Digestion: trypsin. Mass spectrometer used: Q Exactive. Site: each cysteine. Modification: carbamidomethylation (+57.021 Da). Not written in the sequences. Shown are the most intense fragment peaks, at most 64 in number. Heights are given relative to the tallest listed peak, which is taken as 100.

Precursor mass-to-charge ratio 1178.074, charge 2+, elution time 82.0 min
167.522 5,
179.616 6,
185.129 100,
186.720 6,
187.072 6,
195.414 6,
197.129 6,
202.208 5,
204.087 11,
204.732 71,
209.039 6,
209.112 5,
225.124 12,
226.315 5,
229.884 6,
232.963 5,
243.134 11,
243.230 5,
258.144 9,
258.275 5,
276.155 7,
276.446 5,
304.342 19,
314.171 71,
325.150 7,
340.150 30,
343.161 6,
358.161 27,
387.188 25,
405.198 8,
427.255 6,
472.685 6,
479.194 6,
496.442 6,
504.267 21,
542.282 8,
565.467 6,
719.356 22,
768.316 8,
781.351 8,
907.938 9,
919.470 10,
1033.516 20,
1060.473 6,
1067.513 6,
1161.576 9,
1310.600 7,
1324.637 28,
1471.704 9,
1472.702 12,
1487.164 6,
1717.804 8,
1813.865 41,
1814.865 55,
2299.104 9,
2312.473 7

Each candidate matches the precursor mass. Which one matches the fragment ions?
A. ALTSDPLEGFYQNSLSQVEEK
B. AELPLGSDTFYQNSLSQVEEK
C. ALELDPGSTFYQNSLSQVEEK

Selected: C, ALELDPGSTFYQNSLSQVEEK. Compare the matched b and y ions: 10 for A, 10 for B and 14 for C.

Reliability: 0.99
Ion assignments:
* 276.155 = y2
* 405.198 = y3
* 504.267 = y4
* 719.356 = y6
* 919.470 = y8
* 1033.516 = y9
* 1161.576 = y10
* 1324.637 = y11
* 1471.704 = y12
* 1813.865 = y16
* 185.129 = b2
* 314.171 = b3
* 427.255 = b4
* 542.282 = b5
* 258.144 = y2-H2O
* 387.188 = y3-H2O
* 225.124 = int. LE-H2O
* 243.134 = int. LE
* 340.150 = int. ELD-H2O
* 343.161 = int. PGST
* 358.161 = int. ELD
* 1472.702 = y12 M+1
* 1814.865 = y16 M+1